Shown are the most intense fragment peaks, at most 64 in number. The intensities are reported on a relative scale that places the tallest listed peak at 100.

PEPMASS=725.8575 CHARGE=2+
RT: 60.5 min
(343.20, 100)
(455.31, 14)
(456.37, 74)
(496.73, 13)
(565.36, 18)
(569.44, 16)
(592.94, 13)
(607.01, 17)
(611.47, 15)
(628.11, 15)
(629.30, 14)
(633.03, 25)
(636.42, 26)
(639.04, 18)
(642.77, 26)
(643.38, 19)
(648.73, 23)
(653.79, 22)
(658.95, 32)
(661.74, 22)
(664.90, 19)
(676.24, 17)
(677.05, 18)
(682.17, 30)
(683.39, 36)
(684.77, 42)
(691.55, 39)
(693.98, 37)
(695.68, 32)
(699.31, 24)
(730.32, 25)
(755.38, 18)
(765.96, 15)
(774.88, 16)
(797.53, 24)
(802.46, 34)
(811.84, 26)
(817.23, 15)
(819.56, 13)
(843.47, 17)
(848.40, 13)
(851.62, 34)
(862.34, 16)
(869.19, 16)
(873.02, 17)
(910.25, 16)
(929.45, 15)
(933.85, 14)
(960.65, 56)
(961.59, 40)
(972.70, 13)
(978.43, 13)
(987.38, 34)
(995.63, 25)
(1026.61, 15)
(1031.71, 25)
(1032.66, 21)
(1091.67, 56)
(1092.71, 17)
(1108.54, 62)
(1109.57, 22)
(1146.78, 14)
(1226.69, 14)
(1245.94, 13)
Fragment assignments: y3 +PAR 343.20, y4 +L 456.37, y5 +I 569.44, y6 +N 683.39, y7 +N 797.53, y8 +Y 960.65, y9 +A 1031.71, b9 995.63, b10 +L 1108.54, b6-H2O 636.42, b9-NH3 978.43, y8 isotope 961.59, y9 isotope 1032.66, b10 isotope 1109.57
Likeliest peptide: M(ox)TGNAYNNILPAR
Chance of being right: 0.99
Elemental formula: C61H99N19O20S | Monoisotopic mass: 1449.7034 Da | Matched intensity: 34% | Order not fixed by the main ion series: M1-N4, P11-R13

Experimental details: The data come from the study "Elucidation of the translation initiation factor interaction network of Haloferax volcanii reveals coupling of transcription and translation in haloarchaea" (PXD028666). Sample source (organism): Haloferax volcanii. The study maps the protein-protein interaction network of archaeal translation initiation factors and RNA polymerase subunits in Haloferax volcanii. N-terminally His6-tagged baits were overproduced in deletion or wild-type strains, affinity isolated under high salt, and co-isolated proteins identified by LC-MS/MS, with DHFR-overproducing and empty-vector strains as negative controls, in three biological replicates. Conditions of this sample: material: cytoplasmic extract, nickel affinity eluate; extract: His6-tag co-affinity isolation, tryptic digest. enzyme=trypsin. The fragmentation method was CID, and the measurements were made on LTQ Orbitrap Velos. MS2 resolution: low (0.5 m/z tolerance).